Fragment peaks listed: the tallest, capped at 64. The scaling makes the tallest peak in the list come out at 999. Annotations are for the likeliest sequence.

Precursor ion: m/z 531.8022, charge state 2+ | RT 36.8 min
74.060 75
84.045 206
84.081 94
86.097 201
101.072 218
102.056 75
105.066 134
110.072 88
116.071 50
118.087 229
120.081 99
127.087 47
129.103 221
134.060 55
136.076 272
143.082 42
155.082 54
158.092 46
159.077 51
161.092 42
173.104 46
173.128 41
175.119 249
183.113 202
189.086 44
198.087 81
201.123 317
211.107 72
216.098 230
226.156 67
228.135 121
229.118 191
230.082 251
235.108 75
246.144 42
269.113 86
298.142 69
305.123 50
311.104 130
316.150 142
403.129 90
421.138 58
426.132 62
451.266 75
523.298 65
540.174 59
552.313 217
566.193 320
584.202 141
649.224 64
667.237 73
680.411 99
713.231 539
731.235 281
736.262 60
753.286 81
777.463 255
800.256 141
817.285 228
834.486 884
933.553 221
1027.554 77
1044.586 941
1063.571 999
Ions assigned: {"175.119": "y1", "451.266": "y3", "552.313": "y4", "680.411": "y5", "777.463": "y6", "834.486": "y7", "933.553": "y8", "229.118": "b2", "158.092": "y1-NH3", "211.107": "b2-H2O", "102.056": "a1", "201.123": "a2", "74.060": "T immonium", "84.045": "E-H2O immonium", "84.081": "K-NH3 immonium", "86.097": "L/I immonium", "136.076": "Y immonium"}
Best hit: EVGPKTYIR
Probability: 0.99
Elemental formula: C48H79N13O14
Calculated monoisotopic mass: 1061.5869 Da
Mass error: +2.7 ppm
Matched intensity: 33%
Cleavages seen: 7 of 8
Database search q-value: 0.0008
Source protein: Major vault protein (MVP, Q14764)
Protein positions: 29-37
Species: Homo sapiens
Neutral mass: 1061.590 Da
Residues the ladder does not order: Y7-I8

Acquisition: This one is from Homo sapiens. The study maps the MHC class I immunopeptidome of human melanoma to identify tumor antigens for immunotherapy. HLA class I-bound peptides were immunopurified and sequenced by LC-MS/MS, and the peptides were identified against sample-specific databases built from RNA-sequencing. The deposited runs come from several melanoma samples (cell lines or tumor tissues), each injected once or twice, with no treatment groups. Recorded for this sample: extract: MHC class I immunoprecipitated peptides. No protease step here; the peptides were measured undigested. Tandem mass spectra were obtained on orbitrap.